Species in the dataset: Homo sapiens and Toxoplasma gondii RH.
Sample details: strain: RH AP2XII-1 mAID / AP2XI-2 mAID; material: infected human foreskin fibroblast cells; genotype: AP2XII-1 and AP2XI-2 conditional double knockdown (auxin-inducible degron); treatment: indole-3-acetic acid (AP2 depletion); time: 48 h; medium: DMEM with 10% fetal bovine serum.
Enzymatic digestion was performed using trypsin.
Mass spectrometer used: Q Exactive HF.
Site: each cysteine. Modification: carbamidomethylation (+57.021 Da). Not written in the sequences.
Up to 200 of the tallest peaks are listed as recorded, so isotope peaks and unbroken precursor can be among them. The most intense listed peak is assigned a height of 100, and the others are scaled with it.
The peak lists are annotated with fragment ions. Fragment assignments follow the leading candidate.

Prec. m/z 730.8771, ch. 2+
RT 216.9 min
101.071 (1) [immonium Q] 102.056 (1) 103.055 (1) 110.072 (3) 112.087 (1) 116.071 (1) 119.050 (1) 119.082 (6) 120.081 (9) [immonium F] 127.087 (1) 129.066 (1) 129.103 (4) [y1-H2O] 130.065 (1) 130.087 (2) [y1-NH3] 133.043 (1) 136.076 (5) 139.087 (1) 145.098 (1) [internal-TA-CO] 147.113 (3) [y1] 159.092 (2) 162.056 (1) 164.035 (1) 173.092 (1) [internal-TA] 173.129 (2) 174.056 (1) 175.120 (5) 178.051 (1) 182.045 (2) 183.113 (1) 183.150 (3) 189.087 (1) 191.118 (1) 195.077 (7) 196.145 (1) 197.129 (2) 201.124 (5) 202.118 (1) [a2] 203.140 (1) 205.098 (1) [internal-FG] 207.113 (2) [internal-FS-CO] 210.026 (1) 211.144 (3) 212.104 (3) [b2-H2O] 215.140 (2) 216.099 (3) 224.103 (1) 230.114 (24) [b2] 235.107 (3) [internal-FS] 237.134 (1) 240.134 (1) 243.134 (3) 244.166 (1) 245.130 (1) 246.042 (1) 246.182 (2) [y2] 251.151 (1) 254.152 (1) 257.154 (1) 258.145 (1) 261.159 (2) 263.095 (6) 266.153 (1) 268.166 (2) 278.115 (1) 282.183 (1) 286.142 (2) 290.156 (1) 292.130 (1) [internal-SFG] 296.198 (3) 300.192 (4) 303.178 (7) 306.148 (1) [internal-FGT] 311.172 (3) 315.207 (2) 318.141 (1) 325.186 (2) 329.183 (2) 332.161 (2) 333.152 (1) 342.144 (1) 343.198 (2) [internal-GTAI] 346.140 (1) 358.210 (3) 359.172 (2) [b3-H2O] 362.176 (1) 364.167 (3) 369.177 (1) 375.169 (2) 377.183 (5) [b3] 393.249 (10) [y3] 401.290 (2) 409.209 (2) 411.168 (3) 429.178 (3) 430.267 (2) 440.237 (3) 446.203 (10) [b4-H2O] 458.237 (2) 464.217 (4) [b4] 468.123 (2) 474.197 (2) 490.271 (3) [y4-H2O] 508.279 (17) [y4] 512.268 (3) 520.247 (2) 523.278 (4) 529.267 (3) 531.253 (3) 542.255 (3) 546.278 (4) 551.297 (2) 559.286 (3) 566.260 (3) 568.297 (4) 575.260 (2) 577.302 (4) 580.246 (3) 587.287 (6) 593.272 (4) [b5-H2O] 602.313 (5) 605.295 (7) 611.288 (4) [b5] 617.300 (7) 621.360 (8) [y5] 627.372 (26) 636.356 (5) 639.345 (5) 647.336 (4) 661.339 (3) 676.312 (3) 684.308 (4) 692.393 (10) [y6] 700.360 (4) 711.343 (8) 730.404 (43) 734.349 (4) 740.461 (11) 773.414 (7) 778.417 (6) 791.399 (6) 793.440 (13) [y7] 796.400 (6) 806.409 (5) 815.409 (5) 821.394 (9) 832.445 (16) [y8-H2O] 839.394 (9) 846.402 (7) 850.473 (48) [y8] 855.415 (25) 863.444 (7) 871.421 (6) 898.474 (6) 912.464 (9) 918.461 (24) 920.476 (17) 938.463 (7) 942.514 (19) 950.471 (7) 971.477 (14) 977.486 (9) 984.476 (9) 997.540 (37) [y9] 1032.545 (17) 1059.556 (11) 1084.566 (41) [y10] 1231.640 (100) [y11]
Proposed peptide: TQFSFGTAIDFVK 0.99
Calculated monoisotopic mass: 1459.7347 Da; Explained intensity: 40%; Bond coverage: 11 of 12; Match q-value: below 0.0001; Protein match: Exonuclease 1 (TGVEG_462964, B9Q6X4); Residues: 239-251; Observed mass: 1459.740 Da; Residues whose order the peaks leave open: T1-Q2